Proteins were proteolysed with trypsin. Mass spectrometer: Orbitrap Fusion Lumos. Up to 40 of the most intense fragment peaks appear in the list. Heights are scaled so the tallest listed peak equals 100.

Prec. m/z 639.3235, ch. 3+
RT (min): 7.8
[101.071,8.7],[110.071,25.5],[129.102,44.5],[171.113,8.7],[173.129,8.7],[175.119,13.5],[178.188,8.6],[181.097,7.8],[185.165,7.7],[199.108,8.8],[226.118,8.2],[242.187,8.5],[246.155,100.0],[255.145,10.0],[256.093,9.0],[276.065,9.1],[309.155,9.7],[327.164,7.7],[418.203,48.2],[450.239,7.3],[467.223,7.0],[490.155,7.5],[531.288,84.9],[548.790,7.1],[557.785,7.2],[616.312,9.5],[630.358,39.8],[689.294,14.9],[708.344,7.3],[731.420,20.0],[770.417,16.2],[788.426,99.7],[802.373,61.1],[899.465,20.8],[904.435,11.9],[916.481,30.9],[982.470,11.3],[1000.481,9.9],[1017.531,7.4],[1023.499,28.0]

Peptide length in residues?
Its length is 18 residues.

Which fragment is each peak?
y1+ +R at 175.12; y2+ +A at 246.16; y3++ +D at 181.10; y4+ +G at 418.20; y5+ +L at 531.29; y6+ +V at 630.36; y8+ +GT at 788.43; y9+ +Q at 916.48; y10+ +T at 1017.53; b2+ +IK at 242.19; b5+ +DC[Carbamidomethyl]V at 616.31; b7+ +DA at 802.37; b9+ +PT at 1000.48; y8-H2O+ at 770.42; y9-NH3+ at 899.47; y9-NH3++ at 450.24; y11-H2O++ at 548.79; b9-H2O+ at 982.47; int(LG) at 171.11; int(PT) at 199.11; int(DC[Carbamidomethyl]) at 276.07; int(PTQ-H2O) at 309.16; int(PTQ) at 327.16; imm Q at 101.07

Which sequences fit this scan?
IKDC[Carbamidomethyl]VDAPTQGTVLGDAR
Reliability: 0.99